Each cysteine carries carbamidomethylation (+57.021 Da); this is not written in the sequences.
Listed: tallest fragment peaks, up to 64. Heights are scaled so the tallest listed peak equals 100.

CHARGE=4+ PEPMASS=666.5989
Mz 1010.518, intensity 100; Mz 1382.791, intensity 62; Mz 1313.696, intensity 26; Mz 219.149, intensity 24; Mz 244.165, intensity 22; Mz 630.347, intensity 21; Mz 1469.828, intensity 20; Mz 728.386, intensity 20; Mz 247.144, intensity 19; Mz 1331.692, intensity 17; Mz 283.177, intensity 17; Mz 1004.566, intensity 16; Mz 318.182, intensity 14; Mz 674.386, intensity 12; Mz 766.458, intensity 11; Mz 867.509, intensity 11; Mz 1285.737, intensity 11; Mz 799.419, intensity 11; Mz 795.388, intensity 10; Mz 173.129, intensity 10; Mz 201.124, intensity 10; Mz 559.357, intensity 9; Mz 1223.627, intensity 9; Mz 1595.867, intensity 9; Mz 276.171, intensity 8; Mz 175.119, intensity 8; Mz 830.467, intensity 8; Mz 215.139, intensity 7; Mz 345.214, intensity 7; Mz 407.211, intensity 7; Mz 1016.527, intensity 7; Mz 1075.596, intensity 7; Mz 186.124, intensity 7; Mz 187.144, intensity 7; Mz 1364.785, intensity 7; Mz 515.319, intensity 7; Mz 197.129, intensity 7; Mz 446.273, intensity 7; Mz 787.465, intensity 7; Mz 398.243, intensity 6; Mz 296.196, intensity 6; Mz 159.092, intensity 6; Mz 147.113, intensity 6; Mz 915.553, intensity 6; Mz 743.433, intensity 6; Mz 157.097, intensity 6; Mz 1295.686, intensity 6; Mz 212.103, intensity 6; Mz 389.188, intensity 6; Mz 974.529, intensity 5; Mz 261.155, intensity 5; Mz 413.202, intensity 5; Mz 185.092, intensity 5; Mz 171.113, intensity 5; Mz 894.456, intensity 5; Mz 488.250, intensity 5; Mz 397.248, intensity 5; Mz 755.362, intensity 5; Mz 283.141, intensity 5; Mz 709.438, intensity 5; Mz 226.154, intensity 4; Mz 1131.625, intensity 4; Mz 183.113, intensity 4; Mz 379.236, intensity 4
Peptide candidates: {"FKMPSFGVSAP[+15.9949]GKPTVDASLEVASPK": "80%", "FKM[+15.9949]PSFGVSAPGKPTVDASLEVASPK": "5%"}
These differ only in where the modification sits.
Protein: Protein AHNAK2 isoform X2 (Ahnak2, A0A9J7FZR3) | Organism: Cricetulus griseus
Explained peaks for the leading candidate: 147.113 = y1, 157.097 = y3-H2O²⁺, 226.154 = y2-H2O, 244.165 = y2, 276.171 = b2, 389.188 = b7-H2O²⁺, 407.211 = b3, 630.347 = y6, 743.433 = y7, 795.388 = b7, 830.467 = y8, 894.456 = b8, 1016.527 = y10, 1295.686 = y13-H2O, 1313.696 = y13

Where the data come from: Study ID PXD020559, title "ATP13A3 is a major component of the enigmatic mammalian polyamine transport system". Source species: Cricetulus griseus. Conditions of this sample: strain: CHO cells; material: cells; extract: membrane fraction. Protease: trypsin. Acquired on Q Exactive HF. Where isotope peaks gave a fragment's charge, it was converted to its singly charged m/z.